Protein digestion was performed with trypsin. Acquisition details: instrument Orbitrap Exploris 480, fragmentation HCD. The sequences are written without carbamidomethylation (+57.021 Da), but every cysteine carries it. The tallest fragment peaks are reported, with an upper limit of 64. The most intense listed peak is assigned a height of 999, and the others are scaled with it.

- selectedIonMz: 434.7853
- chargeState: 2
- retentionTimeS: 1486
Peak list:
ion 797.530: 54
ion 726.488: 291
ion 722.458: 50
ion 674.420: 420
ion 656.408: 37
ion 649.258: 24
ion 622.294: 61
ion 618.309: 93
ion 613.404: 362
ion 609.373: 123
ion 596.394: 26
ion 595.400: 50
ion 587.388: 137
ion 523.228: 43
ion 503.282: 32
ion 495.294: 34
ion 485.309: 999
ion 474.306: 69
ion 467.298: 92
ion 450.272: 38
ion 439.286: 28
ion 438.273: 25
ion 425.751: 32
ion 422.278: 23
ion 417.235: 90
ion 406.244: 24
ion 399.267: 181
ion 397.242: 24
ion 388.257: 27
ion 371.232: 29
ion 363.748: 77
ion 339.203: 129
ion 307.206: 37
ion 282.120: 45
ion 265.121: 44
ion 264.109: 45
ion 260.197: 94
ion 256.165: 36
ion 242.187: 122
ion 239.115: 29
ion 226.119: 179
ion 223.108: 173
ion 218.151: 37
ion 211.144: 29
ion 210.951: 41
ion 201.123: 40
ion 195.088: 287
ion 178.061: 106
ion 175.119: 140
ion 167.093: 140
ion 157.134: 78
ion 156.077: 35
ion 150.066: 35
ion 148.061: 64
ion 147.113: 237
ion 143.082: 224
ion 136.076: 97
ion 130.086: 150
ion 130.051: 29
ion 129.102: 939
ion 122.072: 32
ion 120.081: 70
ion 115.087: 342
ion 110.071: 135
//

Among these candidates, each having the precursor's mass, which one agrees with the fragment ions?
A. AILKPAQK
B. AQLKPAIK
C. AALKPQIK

C, AALKPQIK. The matched b and y ions number 4 for A, 6 for B and 14 for C.

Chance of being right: 99%
Fragment matches:
ion	m/z
y4	485.31
y1-18	129.10
y5	613.40
a2	115.09
y6	726.49
y1	147.11
b2	143.08
y7^2	399.27
PQ internal	226.12
y1-17	130.09
PQI internal	339.20
b6	609.37
y2-18	242.19
y2	260.20
y4-18	467.30
y6^2	363.75
y7	797.53
b7	722.46
y5^2	307.21
b3	256.17
y3-17	371.23
y3	388.26